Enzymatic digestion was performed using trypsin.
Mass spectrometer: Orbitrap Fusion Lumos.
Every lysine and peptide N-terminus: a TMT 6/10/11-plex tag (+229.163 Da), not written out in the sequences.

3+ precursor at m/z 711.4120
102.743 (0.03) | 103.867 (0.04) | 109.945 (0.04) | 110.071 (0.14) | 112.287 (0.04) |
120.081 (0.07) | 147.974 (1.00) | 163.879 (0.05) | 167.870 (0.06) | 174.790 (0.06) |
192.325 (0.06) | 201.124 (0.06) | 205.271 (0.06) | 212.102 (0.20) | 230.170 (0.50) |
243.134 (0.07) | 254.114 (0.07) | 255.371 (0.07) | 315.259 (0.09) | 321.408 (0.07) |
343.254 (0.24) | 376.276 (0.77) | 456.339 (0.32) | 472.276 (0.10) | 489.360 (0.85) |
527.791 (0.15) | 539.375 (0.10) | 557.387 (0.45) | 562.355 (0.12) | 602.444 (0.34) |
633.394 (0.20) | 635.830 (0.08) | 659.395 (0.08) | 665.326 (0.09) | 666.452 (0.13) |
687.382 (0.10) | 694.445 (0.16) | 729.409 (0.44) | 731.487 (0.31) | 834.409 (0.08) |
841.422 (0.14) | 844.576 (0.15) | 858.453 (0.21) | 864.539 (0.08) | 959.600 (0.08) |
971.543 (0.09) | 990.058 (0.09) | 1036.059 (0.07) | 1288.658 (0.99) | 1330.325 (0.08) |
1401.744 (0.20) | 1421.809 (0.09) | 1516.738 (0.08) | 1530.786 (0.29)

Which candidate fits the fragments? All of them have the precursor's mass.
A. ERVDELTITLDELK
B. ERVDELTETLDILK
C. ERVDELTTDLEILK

Answer: C
b and y ions that find a matching peak: 5 for A, 7 for B and 12 for C.

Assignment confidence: confident, 99%
Labelled peaks: {"230.170": "cleaved tag", "243.134": "int(EL)", "376.276": "y1", "489.360": "y2", "527.791": "b7-H2O 2+", "602.444": "y3", "635.830": "b9-H2O 2+", "729.409": "b4", "731.487": "y4", "841.422": "b5-NH3", "844.576": "y5", "858.453": "b5", "959.600": "y6", "971.543": "b6", "1288.658": "b9", "1401.744": "b10", "1530.786": "b11"}